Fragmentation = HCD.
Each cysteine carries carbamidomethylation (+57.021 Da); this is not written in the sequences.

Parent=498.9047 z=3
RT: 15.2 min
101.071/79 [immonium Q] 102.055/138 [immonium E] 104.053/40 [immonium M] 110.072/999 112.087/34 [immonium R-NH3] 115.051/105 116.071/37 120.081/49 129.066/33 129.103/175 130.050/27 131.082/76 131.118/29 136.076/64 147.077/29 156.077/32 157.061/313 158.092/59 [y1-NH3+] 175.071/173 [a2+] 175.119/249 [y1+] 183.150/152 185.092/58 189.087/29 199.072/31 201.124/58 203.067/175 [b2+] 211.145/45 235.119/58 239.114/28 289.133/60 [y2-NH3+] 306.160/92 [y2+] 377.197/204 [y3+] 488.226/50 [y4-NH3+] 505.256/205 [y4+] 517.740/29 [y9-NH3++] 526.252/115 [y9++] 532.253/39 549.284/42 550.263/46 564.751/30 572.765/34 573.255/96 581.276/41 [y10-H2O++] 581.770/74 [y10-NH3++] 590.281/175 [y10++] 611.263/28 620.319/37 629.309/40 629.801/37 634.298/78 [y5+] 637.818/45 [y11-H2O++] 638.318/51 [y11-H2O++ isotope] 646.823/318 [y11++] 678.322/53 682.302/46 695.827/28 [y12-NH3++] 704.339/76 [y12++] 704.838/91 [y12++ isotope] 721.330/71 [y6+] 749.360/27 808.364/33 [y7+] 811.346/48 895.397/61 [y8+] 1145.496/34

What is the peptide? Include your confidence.
SDLQRSSSEQAMR (0.99)

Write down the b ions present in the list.
b2.